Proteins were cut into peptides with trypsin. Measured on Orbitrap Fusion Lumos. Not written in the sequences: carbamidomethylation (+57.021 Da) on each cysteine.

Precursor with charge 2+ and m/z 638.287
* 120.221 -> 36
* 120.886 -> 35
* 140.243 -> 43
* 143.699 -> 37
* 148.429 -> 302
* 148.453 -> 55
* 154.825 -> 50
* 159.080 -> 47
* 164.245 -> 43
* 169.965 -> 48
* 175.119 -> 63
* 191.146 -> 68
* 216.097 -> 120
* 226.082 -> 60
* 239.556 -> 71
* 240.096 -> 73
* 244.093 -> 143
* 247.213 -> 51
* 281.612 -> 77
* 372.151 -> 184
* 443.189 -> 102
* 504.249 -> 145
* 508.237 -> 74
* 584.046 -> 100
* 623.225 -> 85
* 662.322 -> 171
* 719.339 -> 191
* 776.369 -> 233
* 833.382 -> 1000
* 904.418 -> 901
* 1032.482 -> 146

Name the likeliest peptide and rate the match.
NEQAGGGGTSGQGR
Est. probability: 99%

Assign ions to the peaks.
833.382 y(10) | 904.418 y(11) | 776.369 y(9) | 719.339 y(8) | 372.151 b(3) | 662.322 y(7) | 1032.482 y(12) | 504.249 y(5) | 244.093 b(2) | 216.097 a(2) | 443.189 b(4) | 508.237 y(12)-17(2+) | 175.119 y(1) | 226.082 b(2)-18

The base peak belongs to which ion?
m/z 833.382 is identified as y(10), representing the last 10 residues (GGGGTSGQGR), charge 1+.